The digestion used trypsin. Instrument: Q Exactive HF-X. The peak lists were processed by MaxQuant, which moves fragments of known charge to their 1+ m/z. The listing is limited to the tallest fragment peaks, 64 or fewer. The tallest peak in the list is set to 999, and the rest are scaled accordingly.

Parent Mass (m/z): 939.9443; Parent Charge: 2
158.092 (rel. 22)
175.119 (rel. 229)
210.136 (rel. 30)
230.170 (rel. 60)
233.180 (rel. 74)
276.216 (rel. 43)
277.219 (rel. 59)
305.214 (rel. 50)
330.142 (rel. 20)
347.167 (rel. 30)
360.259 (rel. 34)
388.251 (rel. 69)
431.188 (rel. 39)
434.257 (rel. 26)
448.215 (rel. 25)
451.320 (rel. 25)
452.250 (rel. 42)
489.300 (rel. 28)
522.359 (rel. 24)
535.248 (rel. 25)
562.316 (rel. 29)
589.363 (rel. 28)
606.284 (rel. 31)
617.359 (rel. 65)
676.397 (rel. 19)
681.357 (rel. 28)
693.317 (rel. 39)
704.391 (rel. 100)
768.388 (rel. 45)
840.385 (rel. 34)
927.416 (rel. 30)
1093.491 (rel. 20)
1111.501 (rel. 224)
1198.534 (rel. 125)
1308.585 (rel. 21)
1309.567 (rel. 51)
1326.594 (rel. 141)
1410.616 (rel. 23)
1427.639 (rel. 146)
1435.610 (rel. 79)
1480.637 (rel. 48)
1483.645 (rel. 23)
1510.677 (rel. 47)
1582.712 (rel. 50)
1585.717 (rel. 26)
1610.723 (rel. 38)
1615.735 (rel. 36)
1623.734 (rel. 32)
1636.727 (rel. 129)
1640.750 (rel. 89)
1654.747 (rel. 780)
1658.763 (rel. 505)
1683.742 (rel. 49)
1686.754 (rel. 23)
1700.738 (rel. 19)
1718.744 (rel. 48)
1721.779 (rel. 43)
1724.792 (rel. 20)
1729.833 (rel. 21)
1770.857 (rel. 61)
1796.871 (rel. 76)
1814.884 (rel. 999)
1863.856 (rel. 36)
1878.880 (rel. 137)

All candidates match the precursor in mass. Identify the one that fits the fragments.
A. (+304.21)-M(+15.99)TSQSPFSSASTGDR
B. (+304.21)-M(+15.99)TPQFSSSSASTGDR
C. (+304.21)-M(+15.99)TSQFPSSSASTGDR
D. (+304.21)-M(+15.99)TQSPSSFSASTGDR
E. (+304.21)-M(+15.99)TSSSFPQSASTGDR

Answer: D
Matched ions (b and y): 12 for A, 9 for B, 11 for C, 15 for D and 9 for E.

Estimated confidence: near certain
Matched peaks:
158.092: y(1)-NH3
175.119: y(1)
305.214: whole tag
330.142: y(3)-NH3
347.167: y(3)
431.188: y(4)-NH3
448.215: y(4)
452.250: b(1)
489.300: b(2)-CH4SO
535.248: y(5)
606.284: y(6)
617.359: b(3)-CH4SO
681.357: b(3)
693.317: y(7)
704.391: b(4)-CH4SO
768.388: b(4)
840.385: y(8)
927.416: y(9)
1093.491: y(11)-H2O
1111.501: y(11)
1198.534: y(12)
1308.585: y(13)-H2O
1309.567: y(13)-NH3
1326.594: y(13)
1410.616: y(14)-NH3
1427.639: y(14)
1686.754: b(14)-H2O
1878.880: parent